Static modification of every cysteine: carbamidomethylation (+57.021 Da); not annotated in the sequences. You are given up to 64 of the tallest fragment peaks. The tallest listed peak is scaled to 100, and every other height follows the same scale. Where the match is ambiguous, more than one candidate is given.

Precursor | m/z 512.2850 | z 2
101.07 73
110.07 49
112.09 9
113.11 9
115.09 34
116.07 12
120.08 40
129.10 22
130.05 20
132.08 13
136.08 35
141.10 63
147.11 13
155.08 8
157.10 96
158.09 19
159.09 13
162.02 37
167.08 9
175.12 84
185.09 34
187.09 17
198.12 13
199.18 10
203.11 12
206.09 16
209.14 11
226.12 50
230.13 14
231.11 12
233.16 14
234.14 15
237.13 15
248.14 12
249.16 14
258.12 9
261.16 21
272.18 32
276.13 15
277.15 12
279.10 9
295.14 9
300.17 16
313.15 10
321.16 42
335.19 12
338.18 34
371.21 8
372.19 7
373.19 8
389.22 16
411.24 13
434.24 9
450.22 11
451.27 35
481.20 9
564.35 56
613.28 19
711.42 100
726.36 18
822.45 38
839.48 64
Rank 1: SPQFLIYR (0.99)
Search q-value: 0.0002
Protein match: Ig-like domain-containing protein (ENSRNOG00000070244, A0A8I6ASD7)
Position in protein: 48-55
Neutral mass: 1022.555 Da
Fragment annotation: 711.42: y5, 157.10: a2, 175.12: y1, 101.07: imm. Q, 839.48: y6, 564.35: y4, 226.12: internal PQ, 321.16: y2-17, 120.08: imm. F, 822.45: y6-17, 451.27: y3, 136.08: imm. Y, 185.09: b2, 338.18: y2, 261.16: internal FL, 158.09: y1-17, 389.22: internal QFL, 276.13: internal QF, 249.16: internal IY-28, 233.16: internal FL-28, 198.12: internal PQ-28, 248.14: internal QF-28, 277.15: internal IY, 313.15: b3, 434.24: y3-17, 295.14: b3-18, 167.08: b2-18, 112.09: imm. R-17, 373.19: internal PQF

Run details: Organism(s): Rattus norvegicus. Sample conditions: method: nanoLC-MS/MS, data-dependent acquisition, label-free. Digest: trypsin.